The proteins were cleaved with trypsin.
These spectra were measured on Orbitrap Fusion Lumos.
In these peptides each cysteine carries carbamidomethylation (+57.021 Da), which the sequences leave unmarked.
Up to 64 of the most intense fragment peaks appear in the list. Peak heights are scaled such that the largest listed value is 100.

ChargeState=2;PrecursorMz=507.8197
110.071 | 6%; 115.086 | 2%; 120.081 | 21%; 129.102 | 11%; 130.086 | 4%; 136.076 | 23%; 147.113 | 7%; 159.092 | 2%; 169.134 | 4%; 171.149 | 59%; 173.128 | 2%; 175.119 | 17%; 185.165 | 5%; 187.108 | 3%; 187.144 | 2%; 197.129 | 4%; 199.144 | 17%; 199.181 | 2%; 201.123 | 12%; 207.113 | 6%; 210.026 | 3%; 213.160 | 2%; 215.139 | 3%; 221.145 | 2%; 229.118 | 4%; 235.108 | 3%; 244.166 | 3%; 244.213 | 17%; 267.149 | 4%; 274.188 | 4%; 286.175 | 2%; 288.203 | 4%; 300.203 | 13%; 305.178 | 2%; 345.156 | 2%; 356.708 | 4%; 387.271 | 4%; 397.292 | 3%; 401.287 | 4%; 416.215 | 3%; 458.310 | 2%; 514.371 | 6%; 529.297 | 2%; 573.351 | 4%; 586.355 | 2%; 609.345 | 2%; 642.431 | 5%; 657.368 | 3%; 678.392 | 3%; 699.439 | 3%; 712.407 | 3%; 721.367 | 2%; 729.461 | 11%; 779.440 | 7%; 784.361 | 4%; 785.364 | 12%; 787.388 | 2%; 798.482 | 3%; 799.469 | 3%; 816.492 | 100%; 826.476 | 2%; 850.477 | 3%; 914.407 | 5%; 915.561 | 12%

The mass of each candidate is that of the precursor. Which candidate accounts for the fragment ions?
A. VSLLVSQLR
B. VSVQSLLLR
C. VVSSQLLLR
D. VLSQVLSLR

Option: C; peptide: VVSSQLLLR.

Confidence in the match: 99%
Labelled peaks:
m/z 171.149: a2
m/z 175.119: y1
m/z 187.108: internal VS
m/z 199.144: b2
m/z 286.175: b3
m/z 288.203: y2
m/z 401.287: y3
m/z 416.215: internal SSQL
m/z 514.371: y4
m/z 642.431: y5
m/z 729.461: y6
m/z 798.482: y7-H2O
m/z 799.469: y7-NH3
m/z 816.492: y7
m/z 915.561: y8